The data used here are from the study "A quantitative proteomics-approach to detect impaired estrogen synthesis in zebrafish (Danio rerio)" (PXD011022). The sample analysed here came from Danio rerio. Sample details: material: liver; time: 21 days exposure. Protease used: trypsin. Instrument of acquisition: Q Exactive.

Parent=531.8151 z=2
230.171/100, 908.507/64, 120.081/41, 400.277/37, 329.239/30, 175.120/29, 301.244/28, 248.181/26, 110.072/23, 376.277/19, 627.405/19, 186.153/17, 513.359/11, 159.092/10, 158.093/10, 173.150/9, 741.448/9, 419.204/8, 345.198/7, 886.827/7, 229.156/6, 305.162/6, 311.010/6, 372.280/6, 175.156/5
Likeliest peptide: [TMT6plex]-VALNNFR
ID confidence: 99%
Modified residues: a TMT 6/10/11-plex tag on the N-terminus
Monoisotopic mass: 1061.6185 Da
Precursor error: -2.7 ppm
Cleavages seen: 6 of 6
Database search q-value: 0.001
Protein's organism: Danio rerio
Neutral mass: 1061.616 Da
Order taken from the database: none
Assignments: {"F immonium": 120.081, "y1-NH3": 158.093, "y1": 175.120, "tag ion": 230.171, "a1": 301.244, "y2-NH3": 305.162, "b1": 329.239, "a2": 372.280, "b2": 400.277, "y3-NH3": 419.204, "b3": 513.359, "b4": 627.405, "b5": 741.448}